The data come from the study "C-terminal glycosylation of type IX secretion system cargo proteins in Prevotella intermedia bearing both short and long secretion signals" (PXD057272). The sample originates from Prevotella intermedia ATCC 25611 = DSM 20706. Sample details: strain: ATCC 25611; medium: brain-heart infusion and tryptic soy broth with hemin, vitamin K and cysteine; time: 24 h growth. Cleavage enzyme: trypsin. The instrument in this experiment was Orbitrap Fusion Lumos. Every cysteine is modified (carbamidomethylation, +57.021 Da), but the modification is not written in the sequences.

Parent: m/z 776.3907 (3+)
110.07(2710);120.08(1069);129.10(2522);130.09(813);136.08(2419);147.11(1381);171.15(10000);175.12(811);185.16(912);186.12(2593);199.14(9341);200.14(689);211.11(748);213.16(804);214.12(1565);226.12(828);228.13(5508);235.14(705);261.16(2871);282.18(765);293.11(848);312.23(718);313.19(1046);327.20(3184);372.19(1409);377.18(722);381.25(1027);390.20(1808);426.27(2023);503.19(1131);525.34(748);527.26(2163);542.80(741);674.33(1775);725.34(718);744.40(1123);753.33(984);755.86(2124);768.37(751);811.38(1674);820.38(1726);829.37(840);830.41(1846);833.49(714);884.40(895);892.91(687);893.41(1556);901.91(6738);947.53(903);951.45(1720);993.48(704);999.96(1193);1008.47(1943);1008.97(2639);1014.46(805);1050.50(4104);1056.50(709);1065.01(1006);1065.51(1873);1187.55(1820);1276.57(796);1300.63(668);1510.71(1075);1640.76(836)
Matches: {"VVINVYEGH[Oxidation]LHGYGVFHENK": 0.75}
Annotated peaks:
* 110.07 = immonium H
* 120.08 = immonium F
* 129.10 = y1-H2O
* 130.09 = y1-NH3
* 136.08 = immonium Y
* 147.11 = y1
* 171.15 = a2
* 185.16 = int(VI-CO)
* 186.12 = int(NV-CO)
* 199.14 = b2
* 200.14 = int(IN-CO)
* 213.16 = int(VI)
* 214.12 = int(NV)
* 228.13 = int(IN)
* 261.16 = y2
* 293.11 = int(YE)
* 312.23 = b3
* 327.20 = int(VIN)
* 372.19 = y3-H2O
* 377.18 = int(NVY)
* 390.20 = y3
* 426.27 = b4
* 503.19 = int(YEGH[Oxidation])
* 525.34 = b5
* 527.26 = y4
* 674.33 = y5
* 755.86 = y13++
* 811.38 = y14-H2O++
* 820.38 = y14++
* 830.41 = y7
* 892.91 = y15-H2O++
* 893.41 = y15-NH3++
* 901.91 = y15++
* 951.45 = y16++
* 993.48 = y8
* 999.96 = y17-NH3++
* 1008.47 = y17++
* 1008.97 = y17++ isotope
* 1050.50 = y9
* 1056.50 = y18-NH3++
* 1065.01 = y18++
* 1065.51 = y18++ isotope
* 1187.55 = y10
* 1300.63 = y11
* 1510.71 = y13